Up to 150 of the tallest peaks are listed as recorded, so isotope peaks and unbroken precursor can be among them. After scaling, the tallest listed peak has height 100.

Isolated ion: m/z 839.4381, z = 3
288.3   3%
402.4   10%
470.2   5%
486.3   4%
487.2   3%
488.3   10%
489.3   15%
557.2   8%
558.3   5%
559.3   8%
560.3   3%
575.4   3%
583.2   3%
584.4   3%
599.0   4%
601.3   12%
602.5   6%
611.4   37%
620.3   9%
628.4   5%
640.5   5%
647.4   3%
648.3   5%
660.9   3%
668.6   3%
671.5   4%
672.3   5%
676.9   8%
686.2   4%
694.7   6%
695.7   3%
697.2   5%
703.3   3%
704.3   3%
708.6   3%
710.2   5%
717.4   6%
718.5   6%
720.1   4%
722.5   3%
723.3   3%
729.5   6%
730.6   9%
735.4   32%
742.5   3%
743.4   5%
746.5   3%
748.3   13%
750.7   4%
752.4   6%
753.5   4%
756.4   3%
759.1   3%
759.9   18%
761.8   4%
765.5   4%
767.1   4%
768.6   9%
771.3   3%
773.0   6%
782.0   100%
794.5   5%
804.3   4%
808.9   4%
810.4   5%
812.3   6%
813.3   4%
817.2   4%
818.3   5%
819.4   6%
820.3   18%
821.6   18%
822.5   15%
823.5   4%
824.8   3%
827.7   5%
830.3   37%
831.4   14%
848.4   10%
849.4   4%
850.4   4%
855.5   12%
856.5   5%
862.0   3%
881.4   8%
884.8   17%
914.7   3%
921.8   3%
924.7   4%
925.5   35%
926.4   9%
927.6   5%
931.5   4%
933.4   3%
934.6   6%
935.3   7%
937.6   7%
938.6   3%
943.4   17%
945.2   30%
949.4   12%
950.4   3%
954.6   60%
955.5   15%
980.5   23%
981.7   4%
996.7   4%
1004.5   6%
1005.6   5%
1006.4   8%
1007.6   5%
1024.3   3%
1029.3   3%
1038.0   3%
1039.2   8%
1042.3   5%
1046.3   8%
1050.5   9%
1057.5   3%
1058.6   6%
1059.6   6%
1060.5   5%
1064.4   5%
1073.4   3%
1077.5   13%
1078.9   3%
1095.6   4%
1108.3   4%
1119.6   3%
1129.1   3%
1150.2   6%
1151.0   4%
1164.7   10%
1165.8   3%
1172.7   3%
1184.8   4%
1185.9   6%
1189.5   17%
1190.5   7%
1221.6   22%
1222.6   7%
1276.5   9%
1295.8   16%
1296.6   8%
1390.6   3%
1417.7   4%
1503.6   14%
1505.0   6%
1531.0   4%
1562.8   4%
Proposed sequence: VNLVMAQVVPLMPSDQAFASGVDK
Confidence: 90%
Mods: none | Calculated monoisotopic mass: 2515.2815 Da | Bond coverage: 9 of 23 | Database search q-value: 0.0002 | Taxon: Acidithiobacillus caldus | Order not fixed by the main ion series: V1-M5, P10-L11, P13-Q16, A17-S20, G21-K24
What each peak is: 794.5 is y8+; 1221.6 is y12+; 611.4 is y12++; 1562.8 is y15+; 782.0 is y15++; 945.2 is y18++; 980.5 is y19++; 628.4 is b6+; 756.4 is b7+; 855.5 is b8+; 954.6 is b9+; 1164.7 is b11+; 1295.8 is b12+; 1050.5 is b20++; 488.3 is y5-NH3+; 856.5 is b8+ iso1; 955.5 is b9+ iso1; 1165.8 is b11+ iso1; 1222.6 is y12+ iso1; 1296.6 is b12+ iso1

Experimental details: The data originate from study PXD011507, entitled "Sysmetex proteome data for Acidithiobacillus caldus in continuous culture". Taxonomy: Acidithiobacillus caldus. Recorded for this sample: strain: DSM 8584; genome: GCF_000175575.2; setting: axenic continuous culture, 38 °C; medium: Mackintosh basal salt medium with 5 mM potassium tetrathionate, pH 2.0. Digestion enzyme: trypsin. Fragmentation by CID; spectra measured on LTQ Orbitrap Elite. Fragment tolerance: 0.5 m/z.